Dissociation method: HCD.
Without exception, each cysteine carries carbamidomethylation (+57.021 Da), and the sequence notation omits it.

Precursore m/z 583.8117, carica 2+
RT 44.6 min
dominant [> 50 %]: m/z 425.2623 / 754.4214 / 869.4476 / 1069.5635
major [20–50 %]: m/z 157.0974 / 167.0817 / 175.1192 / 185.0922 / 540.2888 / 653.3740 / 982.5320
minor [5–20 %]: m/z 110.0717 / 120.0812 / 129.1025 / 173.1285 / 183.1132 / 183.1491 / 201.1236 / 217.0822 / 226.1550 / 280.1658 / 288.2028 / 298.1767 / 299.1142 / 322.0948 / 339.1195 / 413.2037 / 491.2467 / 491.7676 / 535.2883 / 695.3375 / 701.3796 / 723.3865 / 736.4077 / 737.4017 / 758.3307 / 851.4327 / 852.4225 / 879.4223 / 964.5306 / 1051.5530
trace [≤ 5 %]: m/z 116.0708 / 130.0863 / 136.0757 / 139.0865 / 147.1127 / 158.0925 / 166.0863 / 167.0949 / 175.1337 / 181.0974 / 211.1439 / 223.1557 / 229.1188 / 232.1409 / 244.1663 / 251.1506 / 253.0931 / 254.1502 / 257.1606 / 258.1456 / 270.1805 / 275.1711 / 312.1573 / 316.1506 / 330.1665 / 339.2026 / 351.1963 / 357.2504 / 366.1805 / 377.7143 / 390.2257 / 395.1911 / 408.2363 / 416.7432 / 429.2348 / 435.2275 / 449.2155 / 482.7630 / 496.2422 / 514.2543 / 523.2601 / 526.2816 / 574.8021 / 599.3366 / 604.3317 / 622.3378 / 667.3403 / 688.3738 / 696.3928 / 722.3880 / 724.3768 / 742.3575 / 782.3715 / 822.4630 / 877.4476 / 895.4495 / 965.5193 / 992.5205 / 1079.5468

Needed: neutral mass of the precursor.
Applying (m/z − 1.00728) × 2 yields 1165.609 Da.

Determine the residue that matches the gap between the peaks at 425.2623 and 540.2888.
The two peaks differ by 115.0265; this matches aspartate (D), residue mass 115.0269.

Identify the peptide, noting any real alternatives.
PSIDTLDHIR
How sure: 99%

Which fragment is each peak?
H immonium = 110.07; a2 = 157.10; y1-NH3 = 158.09; b2-H2O = 167.08; internal-SI-CO = 173.13; y1 = 175.12; internal-SI-H2O = 183.11; b2 = 185.09; internal-SI = 201.12; internal-DT = 217.08; internal-HI-CO = 223.16; internal-ID = 229.12; internal-HI = 251.15; internal-DH = 253.09; a3 = 270.18; b3-H2O = 280.17; y2 = 288.20; b3 = 298.18; internal-IDT-H2O = 312.16; internal-SID = 316.15; internal-IDT = 330.17; internal-LDH = 366.18; y6^2+ = 377.71; b4-H2O = 395.19; y3-NH3 = 408.24; b4 = 413.20; y3 = 425.26; y7^2+ = 435.23; y8-H2O^2+ = 482.76; y8^2+ = 491.77; b5-H2O = 496.24; b5 = 514.25; y4-NH3 = 523.26; y9-H2O^2+ = 526.28; y9^2+ = 535.29; y4 = 540.29; precursor-H2O^2+ = 574.80; y5 = 653.37; y6-H2O = 736.41; y6-NH3 = 737.40; b7 = 742.36; y6 = 754.42; y7-H2O = 851.43; y7-NH3 = 852.42; y7 = 869.45; b8 = 879.42; y8-H2O = 964.53; y8 = 982.53; y9-H2O = 1051.55; y9 = 1069.56

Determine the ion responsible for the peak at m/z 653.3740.
The signal at m/z 653.3740 is annotated y5: the last 5 residues (LDHIR), charge 1+.

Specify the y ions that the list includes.
y1, y2, y3, y4, y5, y6, y7, y8 and y9.

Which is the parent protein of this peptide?
Serine/threonine-protein phosphatase 2A catalytic subunit alpha isoform (PPP2CA, P67775), residues 172 to 181 (not unique: other genes encoding it, 1).